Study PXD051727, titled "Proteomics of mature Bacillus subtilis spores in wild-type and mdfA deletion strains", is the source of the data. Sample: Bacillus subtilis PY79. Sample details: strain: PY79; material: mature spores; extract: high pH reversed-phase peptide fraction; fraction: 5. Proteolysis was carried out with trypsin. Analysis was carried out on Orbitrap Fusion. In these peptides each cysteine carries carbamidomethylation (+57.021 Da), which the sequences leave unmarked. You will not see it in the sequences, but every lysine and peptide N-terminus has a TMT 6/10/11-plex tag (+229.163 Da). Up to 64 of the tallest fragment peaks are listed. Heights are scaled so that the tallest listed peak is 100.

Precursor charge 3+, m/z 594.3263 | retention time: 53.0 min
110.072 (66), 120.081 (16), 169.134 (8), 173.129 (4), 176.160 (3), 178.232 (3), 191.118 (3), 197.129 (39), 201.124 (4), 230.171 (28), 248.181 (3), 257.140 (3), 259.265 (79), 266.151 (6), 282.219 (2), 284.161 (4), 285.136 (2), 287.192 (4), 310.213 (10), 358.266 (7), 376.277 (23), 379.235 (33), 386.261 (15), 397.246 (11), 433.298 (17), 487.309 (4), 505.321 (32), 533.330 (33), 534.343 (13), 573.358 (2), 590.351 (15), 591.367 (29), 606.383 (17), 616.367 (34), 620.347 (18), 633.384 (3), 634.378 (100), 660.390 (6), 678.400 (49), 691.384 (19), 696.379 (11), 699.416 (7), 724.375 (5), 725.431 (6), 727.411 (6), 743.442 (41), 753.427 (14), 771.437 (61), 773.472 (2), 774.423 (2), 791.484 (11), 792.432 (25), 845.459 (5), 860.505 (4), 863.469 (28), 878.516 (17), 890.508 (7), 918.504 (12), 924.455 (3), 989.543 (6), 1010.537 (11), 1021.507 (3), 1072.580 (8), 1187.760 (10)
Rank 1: GVFTHFATADEK
Chance of being right: 0.99
Other possibilities: n/a
Modifications: only the fixed ones; Share of listed intensity explained: 60%; Backbone bonds with an ion: 11 of 11; Protein's organism: Bacillus subtilis; Measured neutral mass: 1779.957 Da; Order taken from the database: none
Explained peaks: 110.072 is imm H; 120.081 is imm F; 230.171 is tag ion; 257.140 is HF-CO internal; 285.136 is HF internal; 287.192 is b1; 358.266 is a2; 376.277 is y1; 386.261 is b2; 487.309 is y2-H2O; 505.321 is y2; 533.330 is b3; 606.383 is a4; 616.367 is b4-H2O; 620.347 is y3; 634.378 is b4; 691.384 is y4; 743.442 is a5; 753.427 is b5-H2O; 771.437 is b5; 774.423 is y5-H2O; 792.432 is y5; 845.459 is y6-H2O; 863.469 is y6; 890.508 is a6; 918.504 is b6; 989.543 is b7; 1010.537 is y7; 1072.580 is b8-H2O